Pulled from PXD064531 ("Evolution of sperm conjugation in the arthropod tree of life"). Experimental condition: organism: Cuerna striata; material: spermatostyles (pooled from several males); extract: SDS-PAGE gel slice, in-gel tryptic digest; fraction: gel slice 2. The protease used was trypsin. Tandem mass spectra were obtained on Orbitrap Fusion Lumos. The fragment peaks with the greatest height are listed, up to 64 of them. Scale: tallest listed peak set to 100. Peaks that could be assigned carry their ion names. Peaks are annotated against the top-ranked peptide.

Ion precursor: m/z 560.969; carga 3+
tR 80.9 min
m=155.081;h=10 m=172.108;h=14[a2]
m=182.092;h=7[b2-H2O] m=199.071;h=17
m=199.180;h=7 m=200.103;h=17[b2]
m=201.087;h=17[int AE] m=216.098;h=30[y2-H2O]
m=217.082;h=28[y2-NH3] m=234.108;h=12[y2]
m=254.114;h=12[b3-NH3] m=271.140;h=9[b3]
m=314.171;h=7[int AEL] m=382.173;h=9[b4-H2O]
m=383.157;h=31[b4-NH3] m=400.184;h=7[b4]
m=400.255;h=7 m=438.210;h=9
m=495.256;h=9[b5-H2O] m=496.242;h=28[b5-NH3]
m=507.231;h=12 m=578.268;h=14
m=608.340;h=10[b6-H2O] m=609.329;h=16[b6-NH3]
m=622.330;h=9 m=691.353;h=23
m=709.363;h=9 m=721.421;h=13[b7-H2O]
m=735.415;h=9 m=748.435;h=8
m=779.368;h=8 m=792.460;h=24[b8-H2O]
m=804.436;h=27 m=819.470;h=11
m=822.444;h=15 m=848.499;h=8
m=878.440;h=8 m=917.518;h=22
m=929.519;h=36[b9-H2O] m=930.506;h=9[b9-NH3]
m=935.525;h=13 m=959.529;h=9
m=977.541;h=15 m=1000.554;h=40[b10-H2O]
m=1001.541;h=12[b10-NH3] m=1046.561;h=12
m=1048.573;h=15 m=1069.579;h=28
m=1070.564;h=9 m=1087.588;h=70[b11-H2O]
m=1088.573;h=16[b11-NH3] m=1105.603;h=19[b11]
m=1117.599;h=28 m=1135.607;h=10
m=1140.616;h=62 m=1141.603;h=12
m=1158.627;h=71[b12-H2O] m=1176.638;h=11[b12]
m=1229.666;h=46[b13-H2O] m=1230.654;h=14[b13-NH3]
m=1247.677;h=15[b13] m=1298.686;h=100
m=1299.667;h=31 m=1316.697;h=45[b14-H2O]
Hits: {"QAAELLLAHASAASLQS": "90%"}
PTMs: none
Intensity explained: 55%
Backbone bonds with an ion: 7 of 16
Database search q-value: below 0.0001
Protein match: MICOS complex subunit MIC60 (g.31309, A0A1B6GI26)
Residues: 94-110
Neutral mass: 1679.885 Da